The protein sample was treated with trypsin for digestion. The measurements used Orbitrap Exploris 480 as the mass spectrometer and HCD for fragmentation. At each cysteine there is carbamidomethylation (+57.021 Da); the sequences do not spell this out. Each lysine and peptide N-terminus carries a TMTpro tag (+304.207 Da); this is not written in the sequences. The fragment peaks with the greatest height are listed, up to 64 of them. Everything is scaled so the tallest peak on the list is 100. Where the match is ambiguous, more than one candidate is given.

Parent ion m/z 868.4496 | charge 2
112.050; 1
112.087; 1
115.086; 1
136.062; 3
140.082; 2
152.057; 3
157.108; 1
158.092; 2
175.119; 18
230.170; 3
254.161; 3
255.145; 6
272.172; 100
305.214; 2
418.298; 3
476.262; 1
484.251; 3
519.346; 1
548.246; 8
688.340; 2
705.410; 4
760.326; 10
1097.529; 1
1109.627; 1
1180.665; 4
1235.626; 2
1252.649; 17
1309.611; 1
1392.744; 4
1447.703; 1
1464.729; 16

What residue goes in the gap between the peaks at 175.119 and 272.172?
Delta = 97.053; match: proline (P) (residue mass 97.053).

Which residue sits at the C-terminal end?
It is arginine (R).

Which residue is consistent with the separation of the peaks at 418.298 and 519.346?
Peak-to-peak difference 101.048; matches threonine (T), residue mass 101.048.

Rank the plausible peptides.
LTADFREDPDPR, probability 99%

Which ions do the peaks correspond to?
y(2) 272.172
y(1) 175.119
b(8) 1252.649
b(10) 1464.729
int DFRE 548.246
y(2)-NH3 255.145
b(4) 705.410
y(2)-H2O 254.161
y(4) 484.251
b(1) 418.298
b(8)-NH3 1235.626
whole tag 305.214
y(1)-NH3 158.092
imm R-NH3 112.087
b(2) 519.346
b(10)-NH3 1447.703
y(1)-H2O 157.108

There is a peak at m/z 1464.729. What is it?
Identity of m/z 1464.729: b(10) - the first 10 residues (LTADFREDPD), charge 1+.

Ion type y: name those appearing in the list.
y1, y2 and y4.